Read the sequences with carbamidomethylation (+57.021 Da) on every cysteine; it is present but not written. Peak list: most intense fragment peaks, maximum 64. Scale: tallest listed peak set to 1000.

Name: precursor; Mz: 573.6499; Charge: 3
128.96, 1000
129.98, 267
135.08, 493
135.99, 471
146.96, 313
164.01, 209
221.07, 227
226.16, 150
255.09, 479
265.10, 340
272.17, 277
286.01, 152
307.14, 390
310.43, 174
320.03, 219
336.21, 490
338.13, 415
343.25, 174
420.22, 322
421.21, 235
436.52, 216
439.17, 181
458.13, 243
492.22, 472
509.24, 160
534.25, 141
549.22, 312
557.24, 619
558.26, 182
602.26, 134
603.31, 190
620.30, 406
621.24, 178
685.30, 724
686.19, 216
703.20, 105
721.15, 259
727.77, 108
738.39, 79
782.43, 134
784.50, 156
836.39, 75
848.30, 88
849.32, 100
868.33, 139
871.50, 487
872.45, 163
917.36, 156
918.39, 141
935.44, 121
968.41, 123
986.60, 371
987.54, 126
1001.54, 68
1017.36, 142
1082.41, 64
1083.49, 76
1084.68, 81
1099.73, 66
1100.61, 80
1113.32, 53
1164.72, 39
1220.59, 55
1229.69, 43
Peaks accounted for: [(272.17, "y2 +PR"), (458.13, "y3 +W"), (557.24, "y4 +V"), (685.30, "y5 +K"), (343.25, "y5^2"), (784.50, "y6 +V"), (871.50, "y7 +S"), (436.52, "y7^2"), (986.60, "y8 +D"), (1099.73, "y9 +I"), (727.77, "y12^2 +LNQ"), (164.01, "b1 +[Delta:H(2)C(2)]-H"), (265.10, "b2 +T"), (492.22, "b4 +LN"), (620.30, "b5 +Q"), (848.30, "b7 +ID"), (935.44, "b8 +S"), (255.09, "y2-NH3"), (602.26, "b5-H2O"), (603.31, "b5-NH3"), (558.26, "y4 isotope"), (621.24, "b5 isotope"), (686.19, "y5 isotope"), (872.45, "y7 isotope"), (987.54, "y8 isotope")]
Candidates, best first:
1) [Delta:H(2)C(2)]-HTLNQIDSVKVWPR	fair, 80%

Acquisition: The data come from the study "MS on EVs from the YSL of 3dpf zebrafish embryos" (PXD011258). The sample analysed here came from Danio rerio. Enzyme used for proteolysis: trypsin. The peptide ions were fragmented by HCD; the mass spectrometer was LTQ Orbitrap. Fragment tolerance: 0.5 m/z.